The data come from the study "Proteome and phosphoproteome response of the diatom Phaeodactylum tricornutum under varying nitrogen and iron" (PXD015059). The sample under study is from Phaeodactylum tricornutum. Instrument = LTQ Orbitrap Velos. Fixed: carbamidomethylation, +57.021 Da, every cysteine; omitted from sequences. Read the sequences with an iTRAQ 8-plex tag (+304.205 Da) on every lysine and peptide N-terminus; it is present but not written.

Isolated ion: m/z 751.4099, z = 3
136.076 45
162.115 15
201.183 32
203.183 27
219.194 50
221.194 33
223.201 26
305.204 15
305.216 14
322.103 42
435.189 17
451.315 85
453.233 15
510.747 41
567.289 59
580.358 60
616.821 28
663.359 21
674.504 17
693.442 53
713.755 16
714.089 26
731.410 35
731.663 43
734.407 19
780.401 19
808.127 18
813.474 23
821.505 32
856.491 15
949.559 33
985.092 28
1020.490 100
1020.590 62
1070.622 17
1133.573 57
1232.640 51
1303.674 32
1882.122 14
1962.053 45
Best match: ASAENQDLVAQQLEK 99%
Modifications: only the fixed ones
Chemical formula: C82[13C]14H162N26[15N]2O33
Theoretical neutral mass: 2251.2269 Da
Mass error: -8.5 ppm
Explained intensity: 44%
Bonds covered: 9 of 14
Measured neutral mass: 2251.208 Da
Order not fixed by the main ion series: A1-E4, N5-D7
Ions assigned: b7 at 1020.49, y1 at 451.32, y6 at 1020.59, y2 at 580.36, b8 at 1133.57, y3 at 693.44, b9 at 1232.64, y5 at 949.56, y4 at 821.51, b10 at 1303.67, b4 at 663.36, intact tag at 305.22